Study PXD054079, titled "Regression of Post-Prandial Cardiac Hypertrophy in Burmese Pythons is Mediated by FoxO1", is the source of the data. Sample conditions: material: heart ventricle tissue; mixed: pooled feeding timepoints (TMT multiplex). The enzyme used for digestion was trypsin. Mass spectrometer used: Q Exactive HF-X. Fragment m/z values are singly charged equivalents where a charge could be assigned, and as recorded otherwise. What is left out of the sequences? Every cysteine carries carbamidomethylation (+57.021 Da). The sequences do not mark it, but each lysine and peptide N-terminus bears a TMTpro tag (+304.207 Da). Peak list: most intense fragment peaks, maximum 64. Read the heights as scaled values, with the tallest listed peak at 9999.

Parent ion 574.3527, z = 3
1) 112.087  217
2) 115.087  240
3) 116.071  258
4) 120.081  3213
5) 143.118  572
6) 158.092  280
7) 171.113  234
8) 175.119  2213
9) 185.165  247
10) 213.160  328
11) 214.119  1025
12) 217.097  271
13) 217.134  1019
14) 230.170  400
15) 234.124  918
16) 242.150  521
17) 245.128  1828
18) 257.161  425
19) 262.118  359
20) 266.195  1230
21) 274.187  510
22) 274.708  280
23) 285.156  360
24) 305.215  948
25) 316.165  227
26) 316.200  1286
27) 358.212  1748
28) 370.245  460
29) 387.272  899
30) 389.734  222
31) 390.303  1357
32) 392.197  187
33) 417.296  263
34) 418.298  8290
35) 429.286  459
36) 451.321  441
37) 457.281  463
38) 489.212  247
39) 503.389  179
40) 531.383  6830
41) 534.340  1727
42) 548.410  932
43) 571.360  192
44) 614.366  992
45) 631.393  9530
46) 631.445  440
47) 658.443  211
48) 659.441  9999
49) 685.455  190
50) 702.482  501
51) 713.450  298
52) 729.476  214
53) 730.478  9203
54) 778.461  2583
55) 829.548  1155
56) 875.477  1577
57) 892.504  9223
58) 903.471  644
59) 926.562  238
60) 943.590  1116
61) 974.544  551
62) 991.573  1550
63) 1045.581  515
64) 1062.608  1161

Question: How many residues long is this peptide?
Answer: Peptide length = 12 residues.

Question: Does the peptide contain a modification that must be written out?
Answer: No, nothing to report.

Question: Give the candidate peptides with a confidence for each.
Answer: ILQAVNFPFLVR (confidence 0.99)

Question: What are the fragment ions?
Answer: y1 = 175.12, y2 = 274.19, y3 = 387.27, y4 = 534.34, y5 = 631.39, y5^2 = 316.20, y6 = 778.46, y6^2 = 389.73, y7 = 892.50, y8 = 991.57, y9 = 1062.61, b1 = 418.30, b2 = 531.38, b3 = 659.44, b4 = 730.48, b5 = 829.55, b6 = 943.59, y1-17 = 158.09, y2-17 = 257.16, y3-17 = 370.25, y5-17 = 614.37, y7-17 = 875.48, y8-17 = 974.54, y9-17 = 1045.58, b4-17 = 713.45, b6-17 = 926.56, a1 = 390.30, a2 = 503.39, a3 = 631.45, a4 = 702.48, internal AV-28 = 143.12, internal AV = 171.11, internal LV-28 = 185.17, internal LV = 213.16, internal VN = 214.12, internal FP-28 = 217.13, internal NF-28 = 234.12, internal LQ = 242.15, internal FP = 245.13, internal NF = 262.12, internal AVN = 285.16, internal PFL = 358.21, internal FPF = 392.20, internal PFLV = 457.28, immonium R-17 = 112.09, immonium F = 120.08, tag ion = 305.22

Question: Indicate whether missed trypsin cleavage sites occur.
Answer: No missed cleavages.

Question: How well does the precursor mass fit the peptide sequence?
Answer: A theoretical m/z of 574.3526 puts the error at +0.1 ppm.

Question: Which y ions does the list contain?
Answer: y1, y2, y3, y4, y5, y6, y7, y8 and y9.